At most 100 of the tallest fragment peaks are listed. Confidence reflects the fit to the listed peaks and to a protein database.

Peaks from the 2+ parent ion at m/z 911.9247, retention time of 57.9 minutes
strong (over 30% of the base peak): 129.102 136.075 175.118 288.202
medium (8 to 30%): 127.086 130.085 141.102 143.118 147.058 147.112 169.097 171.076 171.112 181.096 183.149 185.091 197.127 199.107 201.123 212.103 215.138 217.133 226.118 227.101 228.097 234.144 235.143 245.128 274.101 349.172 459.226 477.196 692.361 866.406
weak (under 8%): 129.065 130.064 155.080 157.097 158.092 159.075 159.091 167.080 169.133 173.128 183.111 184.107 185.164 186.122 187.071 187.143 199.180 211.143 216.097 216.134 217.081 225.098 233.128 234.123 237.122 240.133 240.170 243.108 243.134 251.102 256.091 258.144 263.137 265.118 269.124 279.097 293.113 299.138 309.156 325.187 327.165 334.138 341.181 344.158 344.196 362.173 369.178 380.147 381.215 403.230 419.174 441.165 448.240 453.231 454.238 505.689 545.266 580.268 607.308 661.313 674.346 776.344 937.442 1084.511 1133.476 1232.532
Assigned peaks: 147.112 y1, 234.144 y2, 349.172 y3, 448.240 y4, 692.361 y6, 866.406 y7, 937.442 y8, 1084.511 y9, 263.137 b2, 129.102 y1-H2O, 130.085 y1-NH3, 216.134 y2-H2O, 674.346 y6-H2O, 245.128 b2-H2O, 235.143 a2, 334.138 internal-DFA, 344.158 internal-YPT-H2O, 344.196 internal-PFV, 362.173 internal-YPT, 380.147 internal-TYD, 419.174 internal-C(+71.04)PF, 459.226 internal-PFVD, 477.196 internal-PTYD, 136.075 immonium Y
Candidates, best first:
- VYPTYDFAC(+71.04)PFVDSK - fairly confident, 90%
Modified residues: propionamide on C9; Elemental formula: C86H119N17O25S; Monoisotopic mass: 1821.8284 Da; Precursor mass error: +3.5 ppm; Share of listed intensity explained: 36%; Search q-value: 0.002

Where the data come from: The digestion used trypsin. For these spectra the fragmentation method was HCD.